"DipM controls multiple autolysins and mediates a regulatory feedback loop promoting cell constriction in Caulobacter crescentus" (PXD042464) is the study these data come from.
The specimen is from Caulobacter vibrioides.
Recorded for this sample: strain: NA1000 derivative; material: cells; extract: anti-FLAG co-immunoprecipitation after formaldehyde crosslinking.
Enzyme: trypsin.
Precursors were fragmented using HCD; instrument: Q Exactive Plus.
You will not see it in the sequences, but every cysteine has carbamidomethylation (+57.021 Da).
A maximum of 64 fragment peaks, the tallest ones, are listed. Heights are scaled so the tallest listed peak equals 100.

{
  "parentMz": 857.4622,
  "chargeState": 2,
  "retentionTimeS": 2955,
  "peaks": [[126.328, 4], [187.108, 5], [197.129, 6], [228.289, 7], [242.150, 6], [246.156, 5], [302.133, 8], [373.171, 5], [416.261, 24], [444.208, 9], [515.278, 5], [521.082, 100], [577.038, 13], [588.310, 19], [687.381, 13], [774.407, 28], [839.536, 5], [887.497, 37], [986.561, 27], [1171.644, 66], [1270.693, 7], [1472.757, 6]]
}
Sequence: AAVSDVGQVLSVGDGIAR
Confidence: 99%
Chemical formula: C72H124N22O26
Share of listed intensity explained: 65%
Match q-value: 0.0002
Protein match: ATP synthase subunit alpha (atpA, B8H5I2)
Protein's organism: Caulobacter vibrioides
Order not shown by the fragments: A1-V3, S4-D5, G7-Q8, G13-D14, G15-I16, A17-R18
Explained peaks: internal-VS = 187.108, b3 = 242.150, y2 = 246.156, internal-VSD = 302.133, internal-AVSD = 373.171, y4 = 416.261, b5 = 444.208, y6 = 588.310, y7 = 687.381, y8 = 774.407, y9 = 887.497, y10 = 986.561, y12 = 1171.644, y13 = 1270.693, y15 = 1472.757